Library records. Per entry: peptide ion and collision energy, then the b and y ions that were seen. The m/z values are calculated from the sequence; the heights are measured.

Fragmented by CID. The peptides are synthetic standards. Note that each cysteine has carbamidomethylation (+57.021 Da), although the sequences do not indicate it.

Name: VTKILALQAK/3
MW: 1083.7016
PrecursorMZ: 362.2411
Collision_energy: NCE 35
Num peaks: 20
201.123 60 b2
218.150 30 y2
230.150 110 y4^2
265.668 70 y5^2
278.197 70 b5^2
313.715 130 b6^2
322.211 50 y6^2
329.218 60 b3
346.208 120 y3
378.753 10 y7^2
434.287 30 b8^2
442.302 320 b4
459.293 230 y4
469.805 20 b9^2
493.324 999 y9^2
530.330 220 y5
555.386 40 b5
626.424 70 b6
643.414 40 y6
756.498 70 y7

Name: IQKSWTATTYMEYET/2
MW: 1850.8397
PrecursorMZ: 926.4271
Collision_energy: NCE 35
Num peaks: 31
370.245 70 b3
408.224 20 b7^2
412.171 100 y3
457.277 80 b4
509.272 40 b9^2
541.214 110 y4
590.803 30 b10^2
643.356 310 b5
656.324 60 b11^2
672.255 260 y5
720.845 110 b12^2
744.404 390 b6
802.377 290 b13^2
805.856 30 y13^2
815.441 609 b7
835.318 280 y6
866.898 999 b14^2
869.885 180 y14^2
916.489 190 b8
936.366 50 y7
1017.536 330 b9
1037.413 300 y8
1108.450 210 y9
1180.600 460 b10
1209.498 220 y10
1311.640 390 b11
1395.577 80 y11
1440.683 480 b12
1482.609 110 y12
1603.746 150 b13
1610.704 180 y13

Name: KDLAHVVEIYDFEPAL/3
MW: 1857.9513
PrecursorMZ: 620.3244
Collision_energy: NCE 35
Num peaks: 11
300.192 290 y3
429.234 30 y4
503.290 20 b9^2
565.309 20 b5
584.822 30 b10^2
642.335 40 b11^2
716.361 100 y12^2
780.391 999 b13^2
808.422 20 y14^2
828.917 60 b14^2
864.436 390 b15^2

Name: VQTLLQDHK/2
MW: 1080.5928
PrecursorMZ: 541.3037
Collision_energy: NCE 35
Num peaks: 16
228.134 220 b2
284.172 120 y2
329.182 100 b3
399.199 70 y3
427.740 90 y7^2
442.266 30 b4
491.769 100 y8^2
527.257 150 y4
555.350 30 b5
640.341 240 y5
683.409 30 b6
753.425 230 y6
798.436 80 b7
854.473 999 y7
935.495 60 b8
982.532 10 y8

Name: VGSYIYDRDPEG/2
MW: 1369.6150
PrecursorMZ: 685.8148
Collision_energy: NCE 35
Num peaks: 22
244.129 20 b3
302.135 260 y3
407.193 60 b4
417.162 70 y4
482.722 20 y8^2
520.277 200 b5
535.251 20 b9^2
564.254 30 y9^2
573.263 210 y5
583.777 50 b10^2
607.770 100 y10^2
636.281 80 y11^2
648.299 699 b11^2
798.367 110 b7
851.353 999 y7
954.468 120 b8
964.437 300 y8
1069.495 659 b9
1127.500 60 y9
1166.548 20 b10
1214.532 20 y10
1271.554 10 y11

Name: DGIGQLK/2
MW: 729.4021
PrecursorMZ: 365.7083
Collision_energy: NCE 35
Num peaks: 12
147.113 40 y1
173.056 50 b2
260.197 60 y2
279.684 70 y5^2
286.140 280 b3
308.195 20 y6^2
343.161 20 b4
388.255 30 y3
445.277 999 y4
471.220 20 b5
558.361 110 y5
584.304 30 b6

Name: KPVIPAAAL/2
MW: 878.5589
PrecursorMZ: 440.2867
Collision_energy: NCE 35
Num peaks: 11
132.102 110 y1
203.139 190 y2
226.155 40 b2
274.176 30 y3
325.223 50 b3
339.221 240 b7^2
374.739 999 b8^2
555.350 30 y6
606.397 70 b6
677.434 500 b7
748.472 789 b8

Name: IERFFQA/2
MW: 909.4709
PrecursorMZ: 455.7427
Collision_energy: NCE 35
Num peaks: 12
218.114 50 y2
243.134 60 b2
347.190 40 b5^2
365.182 20 y3
399.235 240 b3
411.219 999 b6^2
512.250 20 y4
546.303 50 b4
668.352 110 y5
693.372 190 b5
797.394 30 y6
821.430 40 b6

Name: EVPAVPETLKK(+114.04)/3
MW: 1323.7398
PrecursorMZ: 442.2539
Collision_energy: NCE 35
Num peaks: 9
229.118 40 b2
302.195 20 y4^2
366.716 999 y5^2
389.251 10 y2
415.243 649 y6^2
464.777 40 y7^2
496.277 20 b5
500.295 30 y8^2
548.822 759 y9^2